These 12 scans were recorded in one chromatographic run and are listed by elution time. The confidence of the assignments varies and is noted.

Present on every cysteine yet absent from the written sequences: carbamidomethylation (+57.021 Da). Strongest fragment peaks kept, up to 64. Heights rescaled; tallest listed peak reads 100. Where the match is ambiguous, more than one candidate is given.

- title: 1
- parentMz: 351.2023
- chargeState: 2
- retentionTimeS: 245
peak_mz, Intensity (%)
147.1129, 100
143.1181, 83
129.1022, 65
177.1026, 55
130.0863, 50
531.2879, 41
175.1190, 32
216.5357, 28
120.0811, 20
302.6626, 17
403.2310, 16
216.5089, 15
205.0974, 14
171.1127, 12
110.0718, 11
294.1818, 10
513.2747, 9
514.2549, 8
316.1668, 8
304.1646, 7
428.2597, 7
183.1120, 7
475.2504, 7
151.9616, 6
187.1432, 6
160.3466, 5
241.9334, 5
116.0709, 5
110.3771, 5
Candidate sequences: unidentified
Observed mass: 700.390 Da

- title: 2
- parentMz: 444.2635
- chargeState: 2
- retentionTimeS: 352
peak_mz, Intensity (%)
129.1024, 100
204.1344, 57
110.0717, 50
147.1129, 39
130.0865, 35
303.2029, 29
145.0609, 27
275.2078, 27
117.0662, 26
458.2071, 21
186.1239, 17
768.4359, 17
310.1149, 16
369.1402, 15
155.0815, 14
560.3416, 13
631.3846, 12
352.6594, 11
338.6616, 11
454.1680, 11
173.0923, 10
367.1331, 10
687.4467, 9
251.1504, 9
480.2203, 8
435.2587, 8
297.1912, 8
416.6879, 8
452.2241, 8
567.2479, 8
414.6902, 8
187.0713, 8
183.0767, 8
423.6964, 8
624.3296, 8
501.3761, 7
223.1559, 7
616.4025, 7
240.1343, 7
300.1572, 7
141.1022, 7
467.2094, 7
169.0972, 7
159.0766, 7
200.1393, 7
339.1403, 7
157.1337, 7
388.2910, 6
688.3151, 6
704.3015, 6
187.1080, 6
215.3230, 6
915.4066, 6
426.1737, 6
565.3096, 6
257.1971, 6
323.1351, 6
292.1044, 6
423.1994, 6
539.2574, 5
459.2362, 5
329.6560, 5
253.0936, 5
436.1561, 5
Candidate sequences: {"EAADLIKK": 0.50, "EAADIIKK": 0.50}
Leucine and isoleucine cannot be told apart here.
Observed mass: 886.512 Da
Annotation (first sequence): 129.1024 [y1-H2O] | 147.1129 [y1] | 130.0865 [y1-NH3] | 275.2078 [y2] | 369.1402 [b4-H2O] | 173.0923 [a2] | 687.4467 [y6] | 435.2587 [precursor-H2O++] | 183.0767 [b2-H2O] | 501.3761 [y4] | 616.4025 [y5] | 300.1572 [int(ADL)] | 388.2910 [y3] | 257.1971 [y2-H2O]

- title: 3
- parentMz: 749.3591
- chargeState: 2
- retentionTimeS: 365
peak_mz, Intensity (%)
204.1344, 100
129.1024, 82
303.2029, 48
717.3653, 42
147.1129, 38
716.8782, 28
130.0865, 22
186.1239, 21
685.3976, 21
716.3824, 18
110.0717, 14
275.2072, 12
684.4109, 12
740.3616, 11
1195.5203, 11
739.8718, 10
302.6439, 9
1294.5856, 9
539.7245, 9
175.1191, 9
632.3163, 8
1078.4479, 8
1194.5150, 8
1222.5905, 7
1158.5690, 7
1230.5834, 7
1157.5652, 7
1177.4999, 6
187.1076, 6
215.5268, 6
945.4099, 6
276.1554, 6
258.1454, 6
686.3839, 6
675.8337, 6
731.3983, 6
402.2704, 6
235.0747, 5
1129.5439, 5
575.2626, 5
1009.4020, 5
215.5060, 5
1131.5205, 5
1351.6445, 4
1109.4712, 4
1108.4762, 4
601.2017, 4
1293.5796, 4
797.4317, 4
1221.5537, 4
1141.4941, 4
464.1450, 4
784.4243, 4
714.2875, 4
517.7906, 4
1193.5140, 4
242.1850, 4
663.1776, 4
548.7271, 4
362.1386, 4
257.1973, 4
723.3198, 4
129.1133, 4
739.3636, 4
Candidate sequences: no peptide assigned
Observed mass: 1496.704 Da

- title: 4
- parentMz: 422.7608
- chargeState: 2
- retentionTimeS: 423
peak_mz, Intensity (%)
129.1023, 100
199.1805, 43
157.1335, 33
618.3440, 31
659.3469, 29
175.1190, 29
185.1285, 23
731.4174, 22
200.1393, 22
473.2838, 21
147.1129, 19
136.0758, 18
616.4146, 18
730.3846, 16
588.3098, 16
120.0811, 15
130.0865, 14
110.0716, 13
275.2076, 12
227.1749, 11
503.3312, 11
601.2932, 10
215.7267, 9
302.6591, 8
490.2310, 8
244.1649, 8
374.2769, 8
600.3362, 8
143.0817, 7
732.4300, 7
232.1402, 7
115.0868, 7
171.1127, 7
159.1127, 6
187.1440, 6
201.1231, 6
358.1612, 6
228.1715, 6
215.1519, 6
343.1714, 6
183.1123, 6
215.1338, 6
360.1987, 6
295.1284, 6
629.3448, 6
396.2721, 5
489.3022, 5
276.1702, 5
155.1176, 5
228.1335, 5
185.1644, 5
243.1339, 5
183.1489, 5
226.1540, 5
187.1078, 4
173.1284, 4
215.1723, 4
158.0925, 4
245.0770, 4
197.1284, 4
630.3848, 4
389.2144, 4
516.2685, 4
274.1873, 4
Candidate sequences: {"LLEDKVK": 0.90}
Calculated monoisotopic mass: 843.5066 Da
From protein: PHD-type domain-containing protein (BRADI_4g14610v3, A0A0Q3EJV3)
Observed mass: 843.507 Da
Annotation: 129.1023 [y1-H2O] | 199.1805 [a2] | 618.3440 [y5] | 147.1129 [y1] | 130.0865 [y1-NH3] | 227.1749 [b2] | 374.2769 [y3] | 600.3362 [y5-H2O] | 358.1612 [int(LED)] | 228.1715 [y2-H2O] | 489.3022 [y4]

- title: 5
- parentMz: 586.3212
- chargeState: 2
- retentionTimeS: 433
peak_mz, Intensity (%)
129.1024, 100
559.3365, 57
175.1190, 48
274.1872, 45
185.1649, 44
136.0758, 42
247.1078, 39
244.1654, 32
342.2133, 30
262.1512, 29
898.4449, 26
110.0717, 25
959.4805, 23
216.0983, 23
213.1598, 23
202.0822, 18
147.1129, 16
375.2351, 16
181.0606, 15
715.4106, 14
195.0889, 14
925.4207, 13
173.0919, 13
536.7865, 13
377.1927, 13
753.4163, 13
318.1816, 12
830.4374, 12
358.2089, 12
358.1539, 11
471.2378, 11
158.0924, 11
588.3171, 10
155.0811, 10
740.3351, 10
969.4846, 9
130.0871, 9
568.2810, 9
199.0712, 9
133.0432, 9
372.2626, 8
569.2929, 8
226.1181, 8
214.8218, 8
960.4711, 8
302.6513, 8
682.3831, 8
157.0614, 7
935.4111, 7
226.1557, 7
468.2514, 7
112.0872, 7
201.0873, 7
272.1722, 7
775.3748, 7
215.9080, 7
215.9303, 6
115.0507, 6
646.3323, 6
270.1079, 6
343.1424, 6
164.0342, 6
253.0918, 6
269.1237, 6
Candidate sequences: {"VLEDKPDLSR": 0.99}
Calculated monoisotopic mass: 1170.6245 Da
From protein: Coenzyme Q-binding protein COQ10 START domain-containing protein (LOC100823459, I1HF31)
Observed mass: 1170.628 Da
Annotation: 175.1190 [y1] | 185.1649 [a2] | 262.1512 [y2] | 959.4805 [y8] | 213.1598 [b2] | 375.2351 [y3] | 715.4106 [y6] | 536.7865 [y9++] | 830.4374 [y7] | 358.2089 [y6++] | 471.2378 [y8-H2O++] | 158.0924 [y1-NH3] | 682.3831 [b6] | 112.0872 [immonium R-NH3]

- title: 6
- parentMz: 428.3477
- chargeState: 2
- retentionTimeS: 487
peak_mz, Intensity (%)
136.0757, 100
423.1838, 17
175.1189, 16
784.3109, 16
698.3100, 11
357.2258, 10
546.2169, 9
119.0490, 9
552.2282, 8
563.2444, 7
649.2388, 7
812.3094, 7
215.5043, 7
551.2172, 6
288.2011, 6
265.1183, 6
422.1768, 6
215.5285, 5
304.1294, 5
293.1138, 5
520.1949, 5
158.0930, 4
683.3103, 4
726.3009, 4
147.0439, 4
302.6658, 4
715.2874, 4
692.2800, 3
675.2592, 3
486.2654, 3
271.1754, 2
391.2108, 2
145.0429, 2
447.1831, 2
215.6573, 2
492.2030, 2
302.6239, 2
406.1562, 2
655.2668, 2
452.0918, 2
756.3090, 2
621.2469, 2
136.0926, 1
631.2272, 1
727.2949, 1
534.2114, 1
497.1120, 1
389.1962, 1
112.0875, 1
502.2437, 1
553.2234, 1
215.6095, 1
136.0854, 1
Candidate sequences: unassigned
Observed mass: 854.681 Da

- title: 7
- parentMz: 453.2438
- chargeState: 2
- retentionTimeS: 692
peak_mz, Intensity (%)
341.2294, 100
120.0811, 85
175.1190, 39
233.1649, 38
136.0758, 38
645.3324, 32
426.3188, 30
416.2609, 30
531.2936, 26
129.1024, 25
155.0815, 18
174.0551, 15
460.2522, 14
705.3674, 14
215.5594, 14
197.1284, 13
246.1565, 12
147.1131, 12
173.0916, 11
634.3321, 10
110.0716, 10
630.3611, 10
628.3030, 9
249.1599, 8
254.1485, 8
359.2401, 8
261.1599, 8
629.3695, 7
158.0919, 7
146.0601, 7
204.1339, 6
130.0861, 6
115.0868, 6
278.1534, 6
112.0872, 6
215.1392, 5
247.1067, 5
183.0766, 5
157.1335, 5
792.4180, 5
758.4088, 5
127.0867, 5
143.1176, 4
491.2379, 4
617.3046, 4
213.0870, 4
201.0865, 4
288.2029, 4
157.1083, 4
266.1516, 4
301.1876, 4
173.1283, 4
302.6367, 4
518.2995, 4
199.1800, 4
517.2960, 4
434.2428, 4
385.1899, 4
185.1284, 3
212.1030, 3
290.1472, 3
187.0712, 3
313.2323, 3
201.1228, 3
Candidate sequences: {"FLNAGIDR": 0.90}
Calculated monoisotopic mass: 904.4767 Da
From protein: Uncharacterized protein (LOC100826280, I1IPG4)
Observed mass: 904.473 Da
Annotation: 120.0811 [immonium F] | 175.1190 [y1] | 233.1649 [a2] | 645.3324 [y6] | 531.2936 [y5] | 460.2522 [y4] | 628.3030 [y6-NH3] | 261.1599 [b2] | 158.0919 [y1-NH3] | 112.0872 [immonium R-NH3] | 758.4088 [y7] | 157.1083 [y1-H2O] | 266.1516 [y5++] | 290.1472 [y2]

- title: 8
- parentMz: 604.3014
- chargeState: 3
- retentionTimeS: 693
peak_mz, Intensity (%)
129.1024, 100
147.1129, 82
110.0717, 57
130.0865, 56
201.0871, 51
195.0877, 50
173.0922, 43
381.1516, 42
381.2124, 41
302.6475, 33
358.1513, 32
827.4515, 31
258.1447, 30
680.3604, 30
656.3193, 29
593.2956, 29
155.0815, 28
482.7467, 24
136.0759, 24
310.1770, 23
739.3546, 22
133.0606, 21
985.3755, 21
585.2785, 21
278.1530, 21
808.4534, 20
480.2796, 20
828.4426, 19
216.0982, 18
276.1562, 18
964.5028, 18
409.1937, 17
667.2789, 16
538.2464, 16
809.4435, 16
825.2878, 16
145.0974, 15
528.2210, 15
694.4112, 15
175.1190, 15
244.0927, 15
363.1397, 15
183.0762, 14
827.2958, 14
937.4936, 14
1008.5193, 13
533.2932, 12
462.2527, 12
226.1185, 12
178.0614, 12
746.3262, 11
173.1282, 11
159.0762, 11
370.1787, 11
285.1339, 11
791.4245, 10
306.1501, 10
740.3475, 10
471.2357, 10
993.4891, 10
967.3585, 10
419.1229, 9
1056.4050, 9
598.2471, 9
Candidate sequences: no peptide assigned
Observed mass: 1809.882 Da
Some peaks fit a peptide that may have been co-isolated: GHYLNATAGTCEEMMK (3+, m/z 604.93): 147.1129 [y1] | 195.0877 [b2] | 278.1530 [y2] | 358.1513 [b3] | 409.1937 [y3] | 471.2357 [b4] | 585.2785 [b5] | 656.3193 [b6] | 667.2789 [y5] | 985.3755 [y8]

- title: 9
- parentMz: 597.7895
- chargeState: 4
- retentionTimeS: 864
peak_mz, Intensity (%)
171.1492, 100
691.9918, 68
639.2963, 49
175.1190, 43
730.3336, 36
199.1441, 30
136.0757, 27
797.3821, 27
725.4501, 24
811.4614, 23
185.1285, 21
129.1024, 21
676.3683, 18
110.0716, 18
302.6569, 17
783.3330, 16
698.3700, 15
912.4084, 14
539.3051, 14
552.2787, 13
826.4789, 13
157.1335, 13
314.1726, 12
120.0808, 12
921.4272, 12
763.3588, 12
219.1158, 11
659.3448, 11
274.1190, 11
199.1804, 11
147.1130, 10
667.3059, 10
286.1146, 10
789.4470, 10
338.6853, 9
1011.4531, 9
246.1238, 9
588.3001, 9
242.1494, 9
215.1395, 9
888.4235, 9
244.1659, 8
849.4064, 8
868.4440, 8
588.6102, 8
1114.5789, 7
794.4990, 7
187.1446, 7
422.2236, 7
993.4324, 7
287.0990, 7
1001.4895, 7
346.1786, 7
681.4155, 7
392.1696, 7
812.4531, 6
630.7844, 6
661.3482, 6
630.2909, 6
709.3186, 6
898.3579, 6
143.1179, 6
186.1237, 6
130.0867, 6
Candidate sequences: unknown
Observed mass: 2387.129 Da

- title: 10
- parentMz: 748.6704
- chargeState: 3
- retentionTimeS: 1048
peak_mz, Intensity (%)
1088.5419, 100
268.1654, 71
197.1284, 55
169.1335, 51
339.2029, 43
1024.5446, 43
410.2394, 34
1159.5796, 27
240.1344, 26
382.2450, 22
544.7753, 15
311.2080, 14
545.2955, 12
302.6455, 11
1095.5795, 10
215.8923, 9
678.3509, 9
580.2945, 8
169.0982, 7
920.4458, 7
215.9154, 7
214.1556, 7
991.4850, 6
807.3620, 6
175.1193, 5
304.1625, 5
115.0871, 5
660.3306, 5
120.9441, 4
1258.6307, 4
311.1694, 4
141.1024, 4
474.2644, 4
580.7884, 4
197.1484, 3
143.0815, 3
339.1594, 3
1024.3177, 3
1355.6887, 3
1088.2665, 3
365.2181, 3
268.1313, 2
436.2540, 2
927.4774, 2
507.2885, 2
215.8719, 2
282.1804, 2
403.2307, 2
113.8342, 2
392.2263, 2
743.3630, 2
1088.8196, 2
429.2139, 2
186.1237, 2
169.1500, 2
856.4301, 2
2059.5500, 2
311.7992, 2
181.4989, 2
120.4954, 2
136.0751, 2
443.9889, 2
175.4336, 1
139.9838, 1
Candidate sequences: no reliable match
Observed mass: 2242.989 Da

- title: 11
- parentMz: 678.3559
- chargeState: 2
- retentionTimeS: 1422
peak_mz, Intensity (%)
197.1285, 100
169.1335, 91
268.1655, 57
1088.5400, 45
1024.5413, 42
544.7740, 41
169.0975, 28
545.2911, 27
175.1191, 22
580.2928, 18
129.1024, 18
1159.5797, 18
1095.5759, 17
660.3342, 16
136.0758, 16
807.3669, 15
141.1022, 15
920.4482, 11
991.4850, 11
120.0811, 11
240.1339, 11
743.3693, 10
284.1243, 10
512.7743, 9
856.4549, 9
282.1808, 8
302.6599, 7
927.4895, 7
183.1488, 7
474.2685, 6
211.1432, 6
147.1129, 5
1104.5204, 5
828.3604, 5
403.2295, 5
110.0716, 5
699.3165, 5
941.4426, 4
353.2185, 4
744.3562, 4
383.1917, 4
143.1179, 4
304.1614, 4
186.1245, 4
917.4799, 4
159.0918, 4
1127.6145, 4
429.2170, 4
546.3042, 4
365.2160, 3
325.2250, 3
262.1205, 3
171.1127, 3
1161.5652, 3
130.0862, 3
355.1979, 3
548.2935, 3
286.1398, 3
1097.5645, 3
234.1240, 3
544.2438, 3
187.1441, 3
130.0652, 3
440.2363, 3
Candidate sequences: unidentified
Observed mass: 1354.697 Da

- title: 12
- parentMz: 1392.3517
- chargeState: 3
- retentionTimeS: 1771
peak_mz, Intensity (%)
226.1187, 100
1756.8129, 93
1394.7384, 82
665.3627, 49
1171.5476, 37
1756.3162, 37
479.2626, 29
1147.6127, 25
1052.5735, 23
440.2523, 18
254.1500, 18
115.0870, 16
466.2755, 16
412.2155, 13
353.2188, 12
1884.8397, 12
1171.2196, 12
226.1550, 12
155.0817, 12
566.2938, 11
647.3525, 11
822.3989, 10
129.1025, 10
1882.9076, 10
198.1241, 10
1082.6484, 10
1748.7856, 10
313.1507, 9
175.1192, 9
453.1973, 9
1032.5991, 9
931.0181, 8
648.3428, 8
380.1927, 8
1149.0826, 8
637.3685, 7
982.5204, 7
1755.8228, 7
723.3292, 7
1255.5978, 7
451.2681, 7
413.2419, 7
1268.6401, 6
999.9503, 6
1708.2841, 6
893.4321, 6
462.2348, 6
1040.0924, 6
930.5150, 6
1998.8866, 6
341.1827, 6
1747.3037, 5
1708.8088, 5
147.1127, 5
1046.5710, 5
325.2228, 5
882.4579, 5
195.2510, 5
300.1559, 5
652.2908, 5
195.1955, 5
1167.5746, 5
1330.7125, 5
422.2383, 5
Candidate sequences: no peptide assigned
Observed mass: 4174.033 Da

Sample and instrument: Organism(s): Brachypodium distachyon. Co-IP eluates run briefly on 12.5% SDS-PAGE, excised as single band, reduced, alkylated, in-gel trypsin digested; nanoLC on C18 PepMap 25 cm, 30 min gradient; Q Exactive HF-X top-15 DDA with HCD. Protease for the digest: trypsin. These are HCD spectra.